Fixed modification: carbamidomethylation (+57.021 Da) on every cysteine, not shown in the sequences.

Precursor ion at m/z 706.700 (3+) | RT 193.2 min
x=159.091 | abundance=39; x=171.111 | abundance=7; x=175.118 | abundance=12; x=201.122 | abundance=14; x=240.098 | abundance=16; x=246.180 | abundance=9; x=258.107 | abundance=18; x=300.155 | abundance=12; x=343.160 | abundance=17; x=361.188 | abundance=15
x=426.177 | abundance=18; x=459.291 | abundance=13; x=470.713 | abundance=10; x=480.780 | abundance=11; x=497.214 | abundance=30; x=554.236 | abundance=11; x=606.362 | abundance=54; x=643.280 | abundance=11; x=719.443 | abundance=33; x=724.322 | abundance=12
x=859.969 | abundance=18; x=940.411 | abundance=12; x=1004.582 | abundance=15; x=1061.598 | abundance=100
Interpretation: EQWAGAVDTVGGDILFNVVK
P(correct): 0.90
Protein match: Probable oxidoreductase (PA1833, Q9I2R2)
Location: 216-235
Protein's organism: Pseudomonas aeruginosa
Order taken from the database: E1-Q2, W3-A6, V7-V10, G12-I14, N17-V18, V19-K20
Assigned peaks: [(159.09, "W immonium"), (171.11, "int. AV"), (201.12, "int. TV"), (240.10, "b2-H2O"), (246.18, "y2"), (258.11, "b2"), (343.16, "int. GAVD"), (361.19, "int. FNV"), (426.18, "b3-H2O"), (459.29, "y4"), (497.21, "b4-H2O"), (554.24, "b5-H2O"), (606.36, "y5"), (643.28, "b6"), (719.44, "y6"), (940.41, "b9-H2O"), (1004.58, "y9"), (1061.60, "y10")]

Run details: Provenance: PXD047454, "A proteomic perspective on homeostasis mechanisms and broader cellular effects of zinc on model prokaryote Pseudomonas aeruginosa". The sample is from Pseudomonas aeruginosa PAO1. Proteomic study of how zinc availability affects Pseudomonas aeruginosa, comparing cultures grown in M9 minimal medium with or without 14.2 µM added Zn2+. Strain MPAO1 and a cntM knockout unable to make the zinc-complexing metabolite pseudopaline were used, with biological triplicates analysed by both DDA and DIA. For digestion, trypsin was used. Analysis was carried out on Q Exactive.